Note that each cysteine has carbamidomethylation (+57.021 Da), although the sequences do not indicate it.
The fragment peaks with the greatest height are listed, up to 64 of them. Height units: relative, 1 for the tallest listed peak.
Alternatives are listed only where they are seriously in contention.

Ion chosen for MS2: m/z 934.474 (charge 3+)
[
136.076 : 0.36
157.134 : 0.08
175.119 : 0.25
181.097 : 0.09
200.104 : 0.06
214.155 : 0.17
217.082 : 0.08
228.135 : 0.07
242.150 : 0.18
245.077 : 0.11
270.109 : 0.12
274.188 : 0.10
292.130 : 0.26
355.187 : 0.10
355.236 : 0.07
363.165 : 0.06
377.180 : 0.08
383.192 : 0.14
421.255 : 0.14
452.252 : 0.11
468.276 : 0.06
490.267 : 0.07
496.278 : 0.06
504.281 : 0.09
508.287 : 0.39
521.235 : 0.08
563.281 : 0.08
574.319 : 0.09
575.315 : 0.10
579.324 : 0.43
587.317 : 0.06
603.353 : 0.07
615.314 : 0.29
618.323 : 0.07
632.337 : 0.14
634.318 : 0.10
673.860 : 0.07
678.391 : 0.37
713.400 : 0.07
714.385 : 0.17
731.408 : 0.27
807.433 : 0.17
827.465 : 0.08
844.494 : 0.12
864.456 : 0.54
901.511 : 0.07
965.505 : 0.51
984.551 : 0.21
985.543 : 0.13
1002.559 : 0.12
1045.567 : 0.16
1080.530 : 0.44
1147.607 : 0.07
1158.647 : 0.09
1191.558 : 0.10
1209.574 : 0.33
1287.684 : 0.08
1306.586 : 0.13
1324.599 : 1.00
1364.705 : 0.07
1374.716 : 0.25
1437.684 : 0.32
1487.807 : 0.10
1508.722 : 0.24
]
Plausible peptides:
- QLINYVLGTYQAIDEDTGEVASFVR 0.99
Calculated mass: 2800.3919 Da | Share of listed intensity explained: 81% | Backbone bonds with an ion: 21 of 24 | Protein: Desmoglein 3 (DSG3, E1BM91) | Taxon: Bos taurus
Explained peaks:
- 1324.599: y12+
- 864.456: y8+
- 965.505: y9+
- 1080.530: y10+
- 579.324: y5+
- 508.287: y4+
- 678.391: y6+
- 136.076: imm Y
- 1209.574: y11+
- 1437.684: y13+
- 615.314: b5-NH3+
- 731.408: b6+
- 292.130: internal YQ
- 175.119: y1+
- 1508.722: y14+
- 984.551: b9-H2O+
- 242.150: b2+
- 714.385: b6-NH3+
- 214.155: a2+
- 807.433: y7+
- 421.255: y3+
- 632.337: b5+
- 1306.586: y12-H2O+
- 985.543: b9-NH3+
- 1002.559: b9+
- 844.494: b7+
- 452.252: b4-NH3+
- 245.077: internal DE
- 274.188: y2+
- 1191.558: y11-H2O+
- 504.281: internal LINY
- 827.465: b7-NH3+
- 217.082: internal DT
- 377.180: internal NYV
- 228.135: internal IN
- 355.236: b3+
- 1147.607: b10-H2O+
- 490.267: internal INYV
- 713.400: b6-H2O+
- 901.511: b8+
- 200.104: internal QA
- 363.165: internal YQA

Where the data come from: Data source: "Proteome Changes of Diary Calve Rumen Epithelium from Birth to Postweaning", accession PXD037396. The sample originates from Bos taurus. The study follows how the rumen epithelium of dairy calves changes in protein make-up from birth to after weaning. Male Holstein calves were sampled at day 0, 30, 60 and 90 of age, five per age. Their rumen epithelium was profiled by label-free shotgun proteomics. The sample: strain: Holstein; material: rumen epithelium. Digestion enzyme: trypsin. Which instrument and fragmentation? Q Exactive HF and HCD.